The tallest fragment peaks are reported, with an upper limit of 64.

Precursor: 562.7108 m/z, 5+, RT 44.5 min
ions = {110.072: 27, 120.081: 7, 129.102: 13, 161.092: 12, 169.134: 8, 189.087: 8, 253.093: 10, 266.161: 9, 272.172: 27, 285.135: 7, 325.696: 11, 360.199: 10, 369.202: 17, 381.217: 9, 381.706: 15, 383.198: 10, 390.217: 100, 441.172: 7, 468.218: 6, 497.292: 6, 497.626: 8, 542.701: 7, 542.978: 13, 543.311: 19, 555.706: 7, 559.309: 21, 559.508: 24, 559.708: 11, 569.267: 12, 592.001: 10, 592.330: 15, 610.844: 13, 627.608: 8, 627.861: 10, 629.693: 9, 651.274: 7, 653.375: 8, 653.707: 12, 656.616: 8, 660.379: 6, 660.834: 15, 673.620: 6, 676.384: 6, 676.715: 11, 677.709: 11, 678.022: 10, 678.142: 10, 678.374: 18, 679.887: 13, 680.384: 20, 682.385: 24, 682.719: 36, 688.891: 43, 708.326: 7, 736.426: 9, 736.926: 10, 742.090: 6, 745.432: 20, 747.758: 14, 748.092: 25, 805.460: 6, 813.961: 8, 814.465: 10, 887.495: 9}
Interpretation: TSDHKPVSALFHIGVKVVDERRYR [99%]
Elemental formula: C125H201N39O35
Calculated mass: 2808.5147 Da
Mass error: +1.0 ppm
Share of listed intensity explained: 76%
Bond coverage: 14 of 23
Stretches of unproven order: T1-S2, D3-H4, P6-V7, K16-D19, R21-R24
Fragment assignments:
immonium H: 110.072
immonium F: 120.081
a2: 161.092
b2: 189.087
int(DH): 253.093
int(HK): 266.161
b5²⁺: 285.135
y4²⁺: 325.696
y5-NH3²⁺: 381.706
b7²⁺: 383.198
y5²⁺: 390.217
b4: 441.172
int(SDHK): 468.218
y12³⁺: 497.292
y12³⁺+i: 497.626
y13³⁺: 542.978
y13³⁺+i: 543.311
parent-NH3⁵⁺: 559.309
parent-NH3⁵⁺+i: 559.508
parent-NH3⁵⁺+2i: 559.708
b5: 569.267
y14³⁺: 592.001
y14³⁺+i: 592.330
y9²⁺: 610.844
y15³⁺: 629.693
y16³⁺: 653.375
y16³⁺+i: 653.707
y10²⁺: 660.379
b12²⁺: 660.834
b19³⁺: 677.709
y11-H2O²⁺: 679.887
y11-NH3²⁺: 680.384
y17³⁺: 682.385
y17³⁺+i: 682.719
y11²⁺: 688.891
y12-H2O²⁺: 736.426
y12-NH3²⁺: 736.926
y12²⁺: 745.432
y19³⁺: 747.758
y19³⁺+i: 748.092
y13²⁺: 813.961
y13²⁺+i: 814.465
y14²⁺: 887.495

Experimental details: The biological source of the sample is Homo sapiens. Protease used: trypsin. Fragmentation was done with HCD.